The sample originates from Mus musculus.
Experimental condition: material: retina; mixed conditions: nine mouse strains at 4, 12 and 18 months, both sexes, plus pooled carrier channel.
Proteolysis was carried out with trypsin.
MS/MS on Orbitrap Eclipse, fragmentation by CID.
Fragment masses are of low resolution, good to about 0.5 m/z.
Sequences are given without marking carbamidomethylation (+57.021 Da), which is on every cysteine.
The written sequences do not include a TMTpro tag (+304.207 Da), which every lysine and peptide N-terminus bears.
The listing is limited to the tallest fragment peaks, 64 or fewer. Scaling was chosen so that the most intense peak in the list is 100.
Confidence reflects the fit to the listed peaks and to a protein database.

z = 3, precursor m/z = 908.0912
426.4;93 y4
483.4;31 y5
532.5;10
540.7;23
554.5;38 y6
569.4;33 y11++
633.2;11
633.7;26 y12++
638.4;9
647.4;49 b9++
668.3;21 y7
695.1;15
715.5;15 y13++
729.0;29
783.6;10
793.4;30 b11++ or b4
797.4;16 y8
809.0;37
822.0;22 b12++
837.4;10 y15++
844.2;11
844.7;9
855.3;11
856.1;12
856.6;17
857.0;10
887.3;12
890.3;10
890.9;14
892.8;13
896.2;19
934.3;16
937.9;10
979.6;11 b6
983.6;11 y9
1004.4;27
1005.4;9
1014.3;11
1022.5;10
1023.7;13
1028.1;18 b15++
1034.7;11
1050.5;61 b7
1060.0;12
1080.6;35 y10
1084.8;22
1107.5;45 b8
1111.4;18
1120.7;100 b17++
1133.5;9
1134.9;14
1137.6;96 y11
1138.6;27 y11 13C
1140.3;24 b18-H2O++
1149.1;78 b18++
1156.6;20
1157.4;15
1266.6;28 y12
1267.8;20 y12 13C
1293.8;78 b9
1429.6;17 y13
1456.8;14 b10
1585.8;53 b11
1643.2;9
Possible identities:
#1 SQSWDAAGWYEGPWENAGPPGR - near certain
PTMs: only the fixed ones
Calculated monoisotopic mass: 2721.2533 Da
Precursor mass error: -0.5 ppm
Bonds covered: 13 of 21
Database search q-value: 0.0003